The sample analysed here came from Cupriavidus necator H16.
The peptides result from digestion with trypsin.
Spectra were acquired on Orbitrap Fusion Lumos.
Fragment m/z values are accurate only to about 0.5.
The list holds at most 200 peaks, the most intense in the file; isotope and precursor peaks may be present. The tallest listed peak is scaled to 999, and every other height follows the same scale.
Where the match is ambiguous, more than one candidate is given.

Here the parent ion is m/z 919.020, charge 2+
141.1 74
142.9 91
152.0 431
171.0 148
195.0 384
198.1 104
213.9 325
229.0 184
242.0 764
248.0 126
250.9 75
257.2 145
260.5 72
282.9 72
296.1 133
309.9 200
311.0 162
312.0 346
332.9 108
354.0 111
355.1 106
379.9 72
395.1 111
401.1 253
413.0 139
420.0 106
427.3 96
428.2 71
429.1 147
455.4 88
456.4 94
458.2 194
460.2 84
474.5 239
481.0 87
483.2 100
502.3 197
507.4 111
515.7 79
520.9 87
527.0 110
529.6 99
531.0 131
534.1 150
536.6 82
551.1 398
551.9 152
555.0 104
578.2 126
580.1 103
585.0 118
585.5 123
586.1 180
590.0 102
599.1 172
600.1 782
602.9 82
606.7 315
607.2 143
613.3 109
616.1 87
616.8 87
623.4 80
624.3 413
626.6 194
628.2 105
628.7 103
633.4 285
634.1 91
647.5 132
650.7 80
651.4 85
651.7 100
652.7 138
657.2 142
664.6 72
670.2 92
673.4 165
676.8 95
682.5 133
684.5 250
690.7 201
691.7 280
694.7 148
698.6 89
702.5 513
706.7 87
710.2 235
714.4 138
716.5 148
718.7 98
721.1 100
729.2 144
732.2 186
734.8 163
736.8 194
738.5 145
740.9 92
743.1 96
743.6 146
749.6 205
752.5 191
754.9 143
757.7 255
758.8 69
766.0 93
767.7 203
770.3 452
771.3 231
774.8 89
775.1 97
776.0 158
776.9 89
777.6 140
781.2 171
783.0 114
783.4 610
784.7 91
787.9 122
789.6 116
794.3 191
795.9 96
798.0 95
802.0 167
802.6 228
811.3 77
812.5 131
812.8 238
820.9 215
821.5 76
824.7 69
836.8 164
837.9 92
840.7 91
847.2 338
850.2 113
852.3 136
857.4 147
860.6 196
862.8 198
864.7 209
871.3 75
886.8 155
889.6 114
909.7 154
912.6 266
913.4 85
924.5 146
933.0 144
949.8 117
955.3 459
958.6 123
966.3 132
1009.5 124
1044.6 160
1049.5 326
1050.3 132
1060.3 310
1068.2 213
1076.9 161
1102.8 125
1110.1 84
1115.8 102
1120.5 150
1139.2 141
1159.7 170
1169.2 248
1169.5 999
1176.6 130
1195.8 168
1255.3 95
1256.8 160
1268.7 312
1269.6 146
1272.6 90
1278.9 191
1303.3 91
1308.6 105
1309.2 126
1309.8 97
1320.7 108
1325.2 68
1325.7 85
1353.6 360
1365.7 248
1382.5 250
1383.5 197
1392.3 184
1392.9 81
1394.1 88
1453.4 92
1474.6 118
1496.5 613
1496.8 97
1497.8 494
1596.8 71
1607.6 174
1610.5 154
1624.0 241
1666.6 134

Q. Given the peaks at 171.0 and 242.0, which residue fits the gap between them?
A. The gap comes to 71.0. The residue that fits is alanine (A), residue mass 71.0.

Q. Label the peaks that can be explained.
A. 673.4 = y6, 770.3 = y7 +P, 955.3 = y9 +NA, 1169.5 = y11 +TI, 1268.7 = y12 +V, 1325.7 = y13 +G, 1382.5 = y14 +G, 1496.5 = y15 +N, 1666.6 = y17 +AV, 171.0 = b2 +VA, 242.0 = b3 +A, 824.7 = y17-18^2+, 551.1 = b7-18, 142.9 = a2, 213.9 = a3, 771.3 = y7 13C, 1269.6 = y12 13C, 1383.5 = y14 13C

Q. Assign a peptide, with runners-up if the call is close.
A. VAAVNGGVTINAPALTVNR (99%)

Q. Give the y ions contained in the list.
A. y6, y7, y9, y11, y12, y13, y14, y15 and y17.

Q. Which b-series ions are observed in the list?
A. b2 and b3.

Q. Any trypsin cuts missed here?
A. No missed cleavages.

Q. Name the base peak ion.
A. It is y11 at m/z 1169.5: the last 11 residues (TINAPALTVNR), charge 1+.